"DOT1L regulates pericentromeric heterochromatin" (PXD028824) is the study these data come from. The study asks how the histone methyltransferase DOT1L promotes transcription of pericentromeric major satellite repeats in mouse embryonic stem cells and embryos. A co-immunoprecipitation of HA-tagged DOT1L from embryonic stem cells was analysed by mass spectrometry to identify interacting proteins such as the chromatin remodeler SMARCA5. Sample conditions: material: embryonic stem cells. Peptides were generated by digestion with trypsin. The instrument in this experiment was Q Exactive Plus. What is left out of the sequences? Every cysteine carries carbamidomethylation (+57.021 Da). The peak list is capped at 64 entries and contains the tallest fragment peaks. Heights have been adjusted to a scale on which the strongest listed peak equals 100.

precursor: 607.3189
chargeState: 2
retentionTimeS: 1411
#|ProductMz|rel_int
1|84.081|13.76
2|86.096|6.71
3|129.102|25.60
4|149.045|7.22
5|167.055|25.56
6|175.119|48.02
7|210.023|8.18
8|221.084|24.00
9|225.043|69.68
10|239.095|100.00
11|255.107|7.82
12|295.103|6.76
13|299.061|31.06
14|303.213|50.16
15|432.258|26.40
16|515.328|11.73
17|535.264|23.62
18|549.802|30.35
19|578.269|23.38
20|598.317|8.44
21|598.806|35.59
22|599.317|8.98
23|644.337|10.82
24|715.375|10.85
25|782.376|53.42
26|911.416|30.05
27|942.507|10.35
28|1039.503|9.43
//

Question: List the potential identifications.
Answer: DRNLAPDEKR - 99%

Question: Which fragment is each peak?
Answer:
175.119 → y1 +R
303.213 → y2 +K
432.258 → y3 +E
644.337 → y5 +PD
715.375 → y6 +A
942.507 → y8 +NL
549.802 → y9²⁺ +R
782.376 → b7
911.416 → b8 +E
1039.503 → b9 +K
255.107 → b2-NH3
598.317 → parent-H2O²⁺
598.806 → parent-NH3²⁺
84.081 → immonium K-NH3
86.096 → immonium L/I

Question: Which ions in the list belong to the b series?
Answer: b7, b8 and b9.

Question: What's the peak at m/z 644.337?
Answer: m/z 644.337: y5, the last 5 residues (PDEKR), charge 1+.